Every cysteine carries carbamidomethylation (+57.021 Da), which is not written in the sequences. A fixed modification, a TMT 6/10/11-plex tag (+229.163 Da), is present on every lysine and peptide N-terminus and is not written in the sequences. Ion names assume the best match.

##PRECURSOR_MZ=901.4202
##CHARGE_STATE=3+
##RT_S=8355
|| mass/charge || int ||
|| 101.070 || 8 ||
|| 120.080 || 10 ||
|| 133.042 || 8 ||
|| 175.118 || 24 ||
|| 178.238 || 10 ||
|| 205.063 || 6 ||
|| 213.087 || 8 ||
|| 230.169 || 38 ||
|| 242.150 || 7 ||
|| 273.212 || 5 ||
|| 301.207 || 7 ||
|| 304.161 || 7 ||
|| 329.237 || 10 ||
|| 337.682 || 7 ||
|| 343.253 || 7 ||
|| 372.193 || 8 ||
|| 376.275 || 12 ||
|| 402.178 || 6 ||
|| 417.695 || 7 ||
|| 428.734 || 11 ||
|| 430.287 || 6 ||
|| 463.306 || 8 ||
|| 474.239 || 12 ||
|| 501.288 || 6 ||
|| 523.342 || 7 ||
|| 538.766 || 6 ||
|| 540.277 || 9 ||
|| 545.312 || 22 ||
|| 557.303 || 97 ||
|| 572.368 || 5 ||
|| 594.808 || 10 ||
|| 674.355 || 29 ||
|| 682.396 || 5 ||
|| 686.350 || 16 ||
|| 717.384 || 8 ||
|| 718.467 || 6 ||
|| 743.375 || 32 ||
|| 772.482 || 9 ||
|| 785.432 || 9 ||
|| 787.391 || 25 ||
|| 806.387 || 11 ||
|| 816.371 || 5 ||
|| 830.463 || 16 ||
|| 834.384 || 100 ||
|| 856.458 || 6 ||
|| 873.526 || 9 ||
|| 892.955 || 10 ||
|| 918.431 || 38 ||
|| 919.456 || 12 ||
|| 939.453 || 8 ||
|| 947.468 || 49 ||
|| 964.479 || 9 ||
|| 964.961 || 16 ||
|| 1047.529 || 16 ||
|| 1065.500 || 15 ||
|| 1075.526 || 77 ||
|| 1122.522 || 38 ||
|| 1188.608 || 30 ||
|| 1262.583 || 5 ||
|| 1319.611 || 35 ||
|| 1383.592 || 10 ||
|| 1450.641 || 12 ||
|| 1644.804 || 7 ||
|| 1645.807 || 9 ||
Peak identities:
mz,ion
101.070,Imm-Q
120.080,Imm-F
133.042,Imm-C(cam)
175.118,y(1)
205.063,int(GM[Oxidation])
230.169,intact tag
242.150,int(IQ)
304.161,y(2)
329.237,b(1)
402.178,int(CIQ)
430.287,b(2)
540.277,y(5)-NH3
545.312,b(3)
557.303,y(5)
674.355,b(4)
686.350,y(6)
787.391,y(7)
806.387,a(5)
816.371,b(5)-H2O
834.384,b(5)
918.431,y(8)
947.468,b(6)
1047.529,a(7)
1065.500,y(9)
1075.526,b(7)
1122.522,y(10)
1188.608,b(8)
1262.583,y(12)-CH4SO
1383.592,y(13)
1450.641,y(14)-CH4SO
Assignment: VTDECIQIMGGM[Oxidation]GFMTEPGVER, very likely; else VTDECIQIM[Oxidation]GGMGFMTEPGVER, long shot
Localization is not certain.
Modifications: oxidation on M12 | Intensity explained: 68% | Bonds covered: 17 of 21 | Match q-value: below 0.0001 | From protein: Very long-chain specific acyl-CoA dehydrogenase, mitochondrial (ACADVL, A0ABI7XNW4) | Location: 457-478 | Taxon: Felis catus | Order not shown by the fragments: G10-M12, P18-V20

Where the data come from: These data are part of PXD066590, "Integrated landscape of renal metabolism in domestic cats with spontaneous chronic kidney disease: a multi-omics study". Organism(s): Felis catus. Sample details: material: kidney cortex. Digested with trypsin. The data come from Orbitrap Fusion Lumos.